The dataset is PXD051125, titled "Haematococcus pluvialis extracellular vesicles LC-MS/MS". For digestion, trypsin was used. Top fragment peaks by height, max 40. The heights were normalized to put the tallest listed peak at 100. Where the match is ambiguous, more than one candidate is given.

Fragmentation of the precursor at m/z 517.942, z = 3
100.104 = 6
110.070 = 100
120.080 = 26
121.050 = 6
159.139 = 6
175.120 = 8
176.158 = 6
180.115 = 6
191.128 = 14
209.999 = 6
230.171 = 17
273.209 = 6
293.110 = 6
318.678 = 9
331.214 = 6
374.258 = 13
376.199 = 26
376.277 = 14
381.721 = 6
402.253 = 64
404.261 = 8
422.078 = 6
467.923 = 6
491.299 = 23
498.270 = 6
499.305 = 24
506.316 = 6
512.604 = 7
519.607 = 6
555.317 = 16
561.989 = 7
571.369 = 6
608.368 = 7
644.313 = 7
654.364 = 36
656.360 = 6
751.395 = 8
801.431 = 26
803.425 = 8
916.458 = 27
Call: (tmt)-TAPHDFYDK(tmt)
Estimated confidence: very strong
Lower-ranked matches: none
Modified residues: a TMT 6/10/11-plex tag on the N-terminus and a TMT 6/10/11-plex tag on K9; Molecular formula: C66[13C]8H108N14[15N]2O20; Matched intensity: 70%; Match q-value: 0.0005; Neutral mass: 1550.804 Da
Interpreted peaks:
100.104 = 6 (none)
110.070 = 100 (Imm-H)
120.080 = 26 (Imm-F)
121.050 = 6 (none)
159.139 = 6 (none)
175.120 = 8 (none)
176.158 = 6 (none)
180.115 = 6 (none)
191.128 = 14 (none)
209.999 = 6 (none)
230.171 = 17 (cleaved tag)
273.209 = 6 (none)
293.110 = 6 (none)
318.678 = 9 (y3-H2O++)
331.214 = 6 (b1+)
374.258 = 13 (a2+)
376.199 = 26 (b5++)
376.277 = 14 (y1+)
381.721 = 6 (none)
402.253 = 64 (b2+)
404.261 = 8 (none)
422.078 = 6 (none)
467.923 = 6 (none)
491.299 = 23 (y2+)
498.270 = 6 (none)
499.305 = 24 (b3+)
506.316 = 6 (none)
512.604 = 7 (none)
519.607 = 6 (none)
555.317 = 16 (none)
561.989 = 7 (none)
571.369 = 6 (none)
608.368 = 7 (none)
644.313 = 7 (none)
654.364 = 36 (y3+)
656.360 = 6 (none)
751.395 = 8 (b5+)
801.431 = 26 (y4+)
803.425 = 8 (none)
916.458 = 27 (y5+)